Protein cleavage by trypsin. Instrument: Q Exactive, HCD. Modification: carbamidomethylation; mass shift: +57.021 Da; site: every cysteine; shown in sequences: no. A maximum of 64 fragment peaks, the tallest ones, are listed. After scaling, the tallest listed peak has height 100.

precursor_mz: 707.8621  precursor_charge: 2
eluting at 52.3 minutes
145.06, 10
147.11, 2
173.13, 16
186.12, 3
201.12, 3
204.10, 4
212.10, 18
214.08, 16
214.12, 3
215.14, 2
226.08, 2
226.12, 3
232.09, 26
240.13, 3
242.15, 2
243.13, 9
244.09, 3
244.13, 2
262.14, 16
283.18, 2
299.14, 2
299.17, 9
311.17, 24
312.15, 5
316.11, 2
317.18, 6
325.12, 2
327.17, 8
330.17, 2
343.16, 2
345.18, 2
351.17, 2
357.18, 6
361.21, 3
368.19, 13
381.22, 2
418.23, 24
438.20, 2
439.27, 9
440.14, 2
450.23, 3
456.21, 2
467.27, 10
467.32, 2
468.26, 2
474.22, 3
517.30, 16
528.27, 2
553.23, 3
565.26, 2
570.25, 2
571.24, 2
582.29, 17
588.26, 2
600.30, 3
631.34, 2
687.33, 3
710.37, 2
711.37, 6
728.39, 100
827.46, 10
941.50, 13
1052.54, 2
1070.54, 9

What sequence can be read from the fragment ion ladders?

The precursor appears at m/z 707.8621 with charge 2+; its neutral mass is 1413.710 Da.

The y series is read from the C-terminus and starts from water plus a proton (19.018):
y1 147.11: +128.09 = K
y2 262.14: +115.03 = possibly D
y3 361.21: +99.07 = V
y4 418.23: +57.02 = G
y5 517.30: +99.07 = V
y6 631.34: +114.04 = N
y7 728.39: +97.05 = P
y8 827.46: +99.07 = V
y9 941.50: +114.04 = N
y10 1070.54: +129.04 = E
End of the y ladder to MH+: 344.18 = a stretch of undetermined residues

Beginning at a proton (1.007), read the b ions from the N-terminus:
b2 145.06: +144.05 = a gap consistent with G + S
b3 232.09: +87.03 = S
b4 345.18: +113.09 = L/I
b5 474.22: +129.04 = E
b6 588.26: +114.04 = N
b7 687.33: +99.07 = V

The steps fix <144.05>SLENVPNVGV<115.03>K, where a mass stands for residues that they leave open. Mass does not tell L from I, so L stands for either.

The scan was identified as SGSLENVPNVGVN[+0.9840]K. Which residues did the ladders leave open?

Gap 144.05 -> SG (144.053)
Gap 115.03 -> N[+0.9840] (115.027)
Peptide mass: 1413.710 Da (calculated).

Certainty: 0.99
Peak labels: y(1) 147.11, y(2) 262.14, y(3) 361.21, y(4) 418.23, y(5) 517.30, y(6) 631.34, y(7) 728.39, y(8) 827.46, y(9) 941.50, y(10) 1070.54, b(2) 145.06, b(3) 232.09, b(4) 345.18, b(5) 474.22, b(6) 588.26, b(7) 687.33, y(2)-18 244.13, y(7)-17 711.37, y(10)-18 1052.54, b(3)-18 214.08, b(4)-18 327.17, b(5)-18 456.21, b(6)-18 570.25, b(6)-17 571.24, a(3) 204.10, a(4) 317.18, internal SL-28 173.13, internal NV-28 186.12, internal SL 201.12, internal PN 212.10, internal NV 214.12, internal LE-28 215.14, internal EN-18 226.08, internal LE 243.13, internal EN 244.09, internal NVP 311.17, internal SLE-18 312.15, internal SLE 330.17, internal ENV 343.16, internal LEN 357.18, internal PNVG 368.19, internal PNVGVN[+0.9840] 582.29